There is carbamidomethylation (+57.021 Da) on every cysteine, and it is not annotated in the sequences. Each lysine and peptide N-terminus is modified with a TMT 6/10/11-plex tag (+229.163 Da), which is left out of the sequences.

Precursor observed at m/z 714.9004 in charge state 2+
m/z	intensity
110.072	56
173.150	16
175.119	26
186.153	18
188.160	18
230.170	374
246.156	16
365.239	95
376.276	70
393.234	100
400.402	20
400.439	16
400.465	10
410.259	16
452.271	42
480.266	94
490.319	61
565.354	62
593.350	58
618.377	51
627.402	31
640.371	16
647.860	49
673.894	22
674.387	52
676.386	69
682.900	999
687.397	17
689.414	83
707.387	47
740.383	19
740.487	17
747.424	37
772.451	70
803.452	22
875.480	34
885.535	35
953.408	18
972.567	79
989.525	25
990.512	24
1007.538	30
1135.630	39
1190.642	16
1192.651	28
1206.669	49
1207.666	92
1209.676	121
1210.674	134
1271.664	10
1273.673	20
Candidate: YSLM(ox)AQNK
How sure: 99%
Modified residues: oxidation on M4 | Calculated monoisotopic mass: 1427.7848 Da | Precursor mass error: +1.0 ppm | Matched intensity: 70% | Cleavages seen: 7 of 7 | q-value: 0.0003 | Protein: Macrophage colony-stimulating factor 1 receptor (Csf1r, D4ACA7) | Position in protein: 421-428 | Precursor neutral mass: 1427.786 Da | Order not fixed by the main ion series: none
Peaks accounted for: intact tag = 230.170, a1 = 365.239, y1 = 376.276, b1 = 393.234, a2 = 452.271, b2 = 480.266, y2 = 490.319, a3 = 565.354, b3 = 593.350, y3 = 618.377, b4-CH4SO = 676.386, precursor-CH4SO++ = 682.900, y4 = 689.414, b4 = 740.383, b5-CH4SO = 747.424, y5-CH4SO = 772.451, b6-CH4SO = 875.480, y6-CH4SO = 885.535, y7-CH4SO = 972.567, b7-CH4SO = 989.525

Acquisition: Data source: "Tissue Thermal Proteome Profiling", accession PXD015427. Organism of origin: Rattus norvegicus. The digesting enzyme was trypsin. Spectra from Q Exactive, fragmentation method HCD.